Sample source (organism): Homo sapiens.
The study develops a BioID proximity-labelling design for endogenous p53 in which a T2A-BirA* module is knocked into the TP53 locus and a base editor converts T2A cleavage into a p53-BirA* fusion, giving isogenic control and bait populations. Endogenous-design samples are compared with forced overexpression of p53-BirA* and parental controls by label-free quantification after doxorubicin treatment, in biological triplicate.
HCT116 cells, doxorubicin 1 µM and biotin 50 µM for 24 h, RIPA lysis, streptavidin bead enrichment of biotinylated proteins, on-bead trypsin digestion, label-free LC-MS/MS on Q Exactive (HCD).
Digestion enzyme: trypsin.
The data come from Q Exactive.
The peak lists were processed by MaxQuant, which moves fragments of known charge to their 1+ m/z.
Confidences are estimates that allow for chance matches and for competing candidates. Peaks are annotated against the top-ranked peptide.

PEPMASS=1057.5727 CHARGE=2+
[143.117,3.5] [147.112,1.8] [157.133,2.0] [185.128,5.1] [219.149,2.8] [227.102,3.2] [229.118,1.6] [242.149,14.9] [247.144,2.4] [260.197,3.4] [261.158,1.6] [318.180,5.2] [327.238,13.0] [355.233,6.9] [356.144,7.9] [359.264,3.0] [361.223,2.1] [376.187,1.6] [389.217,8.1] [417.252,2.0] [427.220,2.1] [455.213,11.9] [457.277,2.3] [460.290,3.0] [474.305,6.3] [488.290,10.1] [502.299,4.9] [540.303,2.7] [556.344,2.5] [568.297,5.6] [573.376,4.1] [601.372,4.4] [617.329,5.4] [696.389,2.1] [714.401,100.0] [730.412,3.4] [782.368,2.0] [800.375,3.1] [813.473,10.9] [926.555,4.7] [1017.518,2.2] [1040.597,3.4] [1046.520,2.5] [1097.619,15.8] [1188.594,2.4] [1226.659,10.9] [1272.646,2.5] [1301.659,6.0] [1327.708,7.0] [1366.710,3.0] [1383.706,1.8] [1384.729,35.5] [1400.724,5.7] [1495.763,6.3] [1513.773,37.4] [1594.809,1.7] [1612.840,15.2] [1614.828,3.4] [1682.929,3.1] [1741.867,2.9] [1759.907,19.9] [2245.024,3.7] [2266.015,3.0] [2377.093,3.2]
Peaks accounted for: y1 (147.112), y2 (260.197), y3 (359.264), y6 (714.401), y7 (813.473), y8 (926.555), y9 (1040.597), y10 (1097.619), y11 (1226.659), y12 (1327.708), y13 (1384.729), y14 (1513.773), y15 (1612.840), y16 (1759.907), b2 (185.128), b3 (242.149), b4 (355.233), b5 (502.299), b6 (601.372), b7 (730.412), b10 (1017.518), b12 (1188.594), b13 (1301.659), y6-H2O (696.389), y10-H2O++ (540.303), y13-H2O (1366.710), y14-H2O (1495.763), b14-NH3 (1383.706), a2 (157.133), a4 (327.238), a5 (474.305), a6 (573.376), FV-CO internal (219.149), PE internal (227.102), VE internal (229.118), FV internal (247.144), IF internal (261.158), GIF internal (318.180), PEE internal (356.144), FVE internal (376.187), AGIF internal (389.217), VPEE internal (455.213), PEEVI internal (568.297)
Best hit: LAGIFVEGTEGNLVPEEVIK
Est. probability: 99%
Alternatives: -
Mods: none
Molecular formula: C96H156N22O31
Matched intensity: 86%
Bond coverage: 16 of 19
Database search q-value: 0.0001
Organism: Homo sapiens
Termini: one end was not made by the enzyme